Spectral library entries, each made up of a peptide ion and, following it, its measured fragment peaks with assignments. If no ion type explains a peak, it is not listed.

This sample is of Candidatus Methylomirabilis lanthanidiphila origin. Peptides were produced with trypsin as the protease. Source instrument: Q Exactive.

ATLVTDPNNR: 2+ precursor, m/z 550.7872
{145.097, 79} a(2), {155.081, 66} b(2)-H2O, {158.093, 66} y(1)-NH3, {173.092, 87} b(2), {175.119, 370} y(1)
{268.165, 342} b(3)-H2O, {286.177, 47} b(3), {314.207, 303} internal TLV, {500.258, 999} y(4), {615.286, 44} y(5)
{716.332, 280} y(6), {815.402, 193} y(7), {928.485, 101} y(8)
Chance of being right: 99%

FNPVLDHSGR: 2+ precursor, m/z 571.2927
{175.119, 389} y(1), {262.119, 272} b(2), {319.174, 62} y(3), {456.231, 506} y(4), {666.333, 44} y(6)-H2O
{684.342, 666} y(6), {783.410, 188} y(7), {880.462, 999} y(8)
Chance of being right: 99%